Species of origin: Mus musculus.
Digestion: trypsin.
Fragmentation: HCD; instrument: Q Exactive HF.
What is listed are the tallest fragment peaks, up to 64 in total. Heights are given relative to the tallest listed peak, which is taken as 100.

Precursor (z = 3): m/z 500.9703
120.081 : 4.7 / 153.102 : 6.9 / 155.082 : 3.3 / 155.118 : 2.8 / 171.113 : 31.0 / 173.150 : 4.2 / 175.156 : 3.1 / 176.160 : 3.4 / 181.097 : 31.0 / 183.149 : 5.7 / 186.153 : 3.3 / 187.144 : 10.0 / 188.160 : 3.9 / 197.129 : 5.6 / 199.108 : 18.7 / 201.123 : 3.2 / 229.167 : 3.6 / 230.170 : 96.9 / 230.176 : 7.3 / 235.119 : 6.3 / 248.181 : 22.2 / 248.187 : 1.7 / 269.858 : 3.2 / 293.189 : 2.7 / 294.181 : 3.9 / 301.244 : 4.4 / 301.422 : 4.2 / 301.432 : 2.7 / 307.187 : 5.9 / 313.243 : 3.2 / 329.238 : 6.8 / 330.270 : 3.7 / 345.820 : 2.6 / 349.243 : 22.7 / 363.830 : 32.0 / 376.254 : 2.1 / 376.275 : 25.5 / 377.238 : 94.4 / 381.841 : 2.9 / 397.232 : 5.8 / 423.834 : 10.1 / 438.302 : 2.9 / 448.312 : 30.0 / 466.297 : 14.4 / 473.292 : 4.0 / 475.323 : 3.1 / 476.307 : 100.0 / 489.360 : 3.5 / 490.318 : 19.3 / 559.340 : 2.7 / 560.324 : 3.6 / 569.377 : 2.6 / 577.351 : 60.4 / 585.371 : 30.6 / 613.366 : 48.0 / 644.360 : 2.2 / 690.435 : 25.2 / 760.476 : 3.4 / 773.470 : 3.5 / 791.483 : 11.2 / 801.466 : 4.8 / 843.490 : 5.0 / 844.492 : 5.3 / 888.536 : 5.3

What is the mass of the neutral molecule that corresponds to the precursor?
Using (m/z − 1.00728) × 3, the mass is 1499.889 Da.

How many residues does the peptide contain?
9 residues.

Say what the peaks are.
immonium F = 120.081 | internal PT-CO = 171.113 | internal PT-H2O = 181.097 | internal PT = 199.108 | internal LS = 201.123 | intact tag = 230.170 | internal HP = 235.119 | b3 2+ = 307.187 | a1 = 349.243 | y1 = 376.275 | b1 = 377.238 | b5-H2O 2+ = 397.232 | a2 = 448.312 | y2-NH3 = 473.292 | b2 = 476.307 | y2 = 490.318 | y3-H2O = 559.340 | y3-NH3 = 560.324 | y3 = 577.351 | a3 = 585.371 | b3 = 613.366 | y4 = 690.435 | y5-H2O = 773.470 | y5 = 791.483 | y6 = 888.536

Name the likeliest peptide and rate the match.
[TMT6plex]-FVHPTLSNK[TMT6plex]
How sure: 0.99

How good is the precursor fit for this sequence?
Theoretical m/z = 500.9695, thus error = +1.6 ppm.

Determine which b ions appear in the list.
b1, b2 and b3.